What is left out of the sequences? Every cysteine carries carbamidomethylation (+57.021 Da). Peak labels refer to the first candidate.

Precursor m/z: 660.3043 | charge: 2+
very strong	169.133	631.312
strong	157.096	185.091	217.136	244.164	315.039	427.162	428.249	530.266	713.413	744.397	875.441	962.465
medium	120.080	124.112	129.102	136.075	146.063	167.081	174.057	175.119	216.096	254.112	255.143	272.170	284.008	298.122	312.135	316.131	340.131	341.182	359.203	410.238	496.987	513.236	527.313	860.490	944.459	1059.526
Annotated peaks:
* 175.119 = y1 +R
* 272.170 = y2 +P
* 359.203 = y3 +S
* 530.266 = y5 +GN
* 631.312 = y6 +T
* 744.397 = y7 +L
* 875.441 = y8 +M
* 962.465 = y9 +S
* 1059.526 = y10 +P
* 174.057 = b1 +[Acetyl]-M
* 255.143 = y2-17
* 513.236 = y5-17
* 944.459 = y9-18
* 340.131 = b3-18
* 427.162 = b4-18
* 146.063 = a1
* 157.096 = int SP-28
* 167.081 = int SP-18
* 185.091 = int SP
* 298.122 = int PSM-18
* 316.131 = int PSM
Suggested sequence: [Acetyl]-MSPSMLTGNSPR
Probability correct: 0.99
Close rivals: none
Formula: C53H90N16O19S2
Backbone bonds with an ion: 10 of 11
Taxon: Homo sapiens
Observed mass: 1318.594 Da
Order not fixed by the main ion series: G8-N9

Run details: Species: Homo sapiens. Proteins were digested with trypsin. Fragment ions were generated by HCD.